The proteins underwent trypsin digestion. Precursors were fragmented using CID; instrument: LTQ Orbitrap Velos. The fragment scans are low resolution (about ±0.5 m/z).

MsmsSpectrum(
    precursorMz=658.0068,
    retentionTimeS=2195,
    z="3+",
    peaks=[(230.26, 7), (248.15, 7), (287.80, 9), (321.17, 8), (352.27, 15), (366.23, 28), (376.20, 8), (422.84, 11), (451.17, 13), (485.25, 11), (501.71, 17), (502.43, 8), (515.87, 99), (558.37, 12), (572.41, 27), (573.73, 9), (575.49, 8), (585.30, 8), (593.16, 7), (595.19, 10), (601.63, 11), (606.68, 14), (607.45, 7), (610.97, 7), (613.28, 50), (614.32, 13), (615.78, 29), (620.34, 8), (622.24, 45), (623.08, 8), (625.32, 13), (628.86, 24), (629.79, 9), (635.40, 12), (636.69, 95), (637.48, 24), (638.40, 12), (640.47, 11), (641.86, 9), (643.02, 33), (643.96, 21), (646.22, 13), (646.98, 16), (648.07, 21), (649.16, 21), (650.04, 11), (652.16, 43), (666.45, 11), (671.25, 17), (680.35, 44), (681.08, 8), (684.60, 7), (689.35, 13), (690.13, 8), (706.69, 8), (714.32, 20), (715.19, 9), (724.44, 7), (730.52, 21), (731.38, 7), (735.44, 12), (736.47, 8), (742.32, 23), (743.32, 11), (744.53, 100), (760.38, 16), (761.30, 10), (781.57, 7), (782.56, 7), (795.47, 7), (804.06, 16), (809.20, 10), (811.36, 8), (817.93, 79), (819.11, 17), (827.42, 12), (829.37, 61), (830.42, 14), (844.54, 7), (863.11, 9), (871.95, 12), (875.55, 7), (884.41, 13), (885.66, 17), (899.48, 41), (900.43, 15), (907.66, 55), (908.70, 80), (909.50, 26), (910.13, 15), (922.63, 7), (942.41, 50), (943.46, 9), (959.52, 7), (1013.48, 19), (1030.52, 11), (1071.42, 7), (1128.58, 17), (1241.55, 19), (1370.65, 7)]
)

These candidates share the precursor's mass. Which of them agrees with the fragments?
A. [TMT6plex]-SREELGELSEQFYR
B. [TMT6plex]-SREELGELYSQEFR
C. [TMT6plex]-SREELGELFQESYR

A: [TMT6plex]-SREELGELSEQFYR. Match counts for b and y ions: 22 for A, 17 for B and 17 for C.

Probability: 99%
Peak assignments: 321.17 (y2-17) | 366.23 (b4(2+)) | 422.84 (b5(2+)) | 451.17 (b6(2+)) | 485.25 (y3) | 515.87 (b7(2+)) | 572.41 (b8(2+)) | 585.30 (b3-17) | 595.19 (y4-18) | 613.28 (y4) | 614.32 (y4 isotope) | 615.78 (b9(2+)) | 652.16 (p-18(3+)) | 680.35 (b10(2+)) | 714.32 (b4-17) | 715.19 (b4-17 isotope) | 724.44 (y5-18) | 735.44 (b11-18(2+)) | 742.32 (y5) | 743.32 (y5 isotope) | 744.53 (b11(2+)) | 811.36 (y6-18) | 817.93 (b12(2+)) | 827.42 (b5-17) | 829.37 (y6) | 830.42 (y6 isotope) | 844.54 (b5) | 884.41 (b6-17) | 899.48 (b13(2+)) | 942.41 (y7) | 943.46 (y7 isotope) | 1030.52 (b7) | 1071.42 (y8) | 1128.58 (y9) | 1241.55 (y10) | 1370.65 (y11)